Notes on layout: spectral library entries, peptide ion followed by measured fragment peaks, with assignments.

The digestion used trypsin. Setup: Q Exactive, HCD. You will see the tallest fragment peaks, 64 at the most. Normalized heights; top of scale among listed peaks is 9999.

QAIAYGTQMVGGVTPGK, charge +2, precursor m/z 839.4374
120.081(769)
129.102(2673) y1-H2O
136.075(1900) immonium Y
147.113(1167) y1
155.081(1584) PG internal
157.133(657) AI-CO internal
172.108(1858) a2
175.119(727)
182.092(1249) b2-H2O
183.076(693) b2-NH3
185.128(958) AI internal
200.103(5366) b2
204.134(1354) y2
268.165(1218)
283.177(691) y3-H2O
295.175(1128) b3-H2O
296.160(3764) b3-NH3
301.117(759)
301.187(9999) y3
313.186(6816) b3
339.203(812)
361.139(1332)
363.166(751)
366.214(1761) b4-H2O
367.196(3122) b4-NH3
384.223(2690) b4
402.234(4428) y4
434.204(1465)
442.228(710)
530.263(850) b5-NH3
558.329(892) y6
571.308(5190)
612.171(684)
615.346(4082) y7
628.366(2505)
669.325(682)
675.354(890)
683.868(2455)
714.416(1882) y8
740.403(1124)
747.890(1511)
760.412(826)
768.253(721)
821.919(767)
830.429(4072) precursor-H2O++
831.907(1011)
845.451(1601) y9
913.499(711)
946.438(645) b9-H2O
947.434(774) b9-NH3
964.457(674) b9
973.517(1136) y10
1045.506(648) b10-H2O
1047.507(735)
1053.364(1450)
1069.591(766)
1074.564(1601) y11
1114.552(661) y12-NH3
1131.581(6991) y12
1276.628(659) b13
1294.646(4414) y13
1359.672(740) b14-H2O
1365.681(4301) y14
1478.762(1104) y15
Probability correct: 99%